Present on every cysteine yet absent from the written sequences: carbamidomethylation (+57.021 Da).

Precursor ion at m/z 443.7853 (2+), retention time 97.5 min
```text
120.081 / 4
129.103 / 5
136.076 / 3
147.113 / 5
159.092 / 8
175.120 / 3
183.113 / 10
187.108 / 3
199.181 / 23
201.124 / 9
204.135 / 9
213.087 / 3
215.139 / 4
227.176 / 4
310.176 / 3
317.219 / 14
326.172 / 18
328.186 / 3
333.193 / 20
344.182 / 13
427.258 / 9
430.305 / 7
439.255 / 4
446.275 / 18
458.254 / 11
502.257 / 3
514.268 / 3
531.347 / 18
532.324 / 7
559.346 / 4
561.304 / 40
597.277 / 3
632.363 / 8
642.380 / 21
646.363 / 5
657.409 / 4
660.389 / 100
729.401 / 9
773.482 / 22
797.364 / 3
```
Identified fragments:
| m/z | ion |
|---|---|
| 129.10 | y1-H2O |
| 147.11 | y1 |
| 187.11 | y2-NH3 |
| 199.18 | a2 |
| 204.14 | y2 |
| 215.14 | TL internal |
| 227.18 | b2 |
| 317.22 | y3 |
| 326.17 | IET-H2O internal |
| 344.18 | IET internal |
| 430.31 | y4 |
| 439.26 | b4-H2O |
| 531.35 | y5 |
| 642.38 | y6-H2O |
| 660.39 | y6 |
| 773.48 | y7 |
Best hit: LIETLLGK
Probability correct: 0.99
Competing matches: none close
PTMs: none
Elemental formula: C41H75N9O12
Share of listed intensity explained: 58%
Backbone bonds with an ion: 7 of 7
Protein match: Myosin-D (Q9XYF6)
Organism: Toxoplasma gondii
Neutral mass: 885.556 Da
Residues the ladder does not order: none

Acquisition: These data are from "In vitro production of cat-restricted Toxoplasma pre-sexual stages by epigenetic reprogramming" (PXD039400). Species listed for the study: Homo sapiens and Toxoplasma gondii RH. Conditions of this sample: strain: RH AP2XII-1 mAID / AP2XI-2 mAID; material: infected human foreskin fibroblast cells; genotype: AP2XII-1 and AP2XI-2 conditional double knockdown (auxin-inducible degron); treatment: indole-3-acetic acid (AP2 depletion); time: 48 h; medium: DMEM with 10% fetal bovine serum. Digestion of the proteins employed trypsin. Acquisition instrument: Q Exactive HF.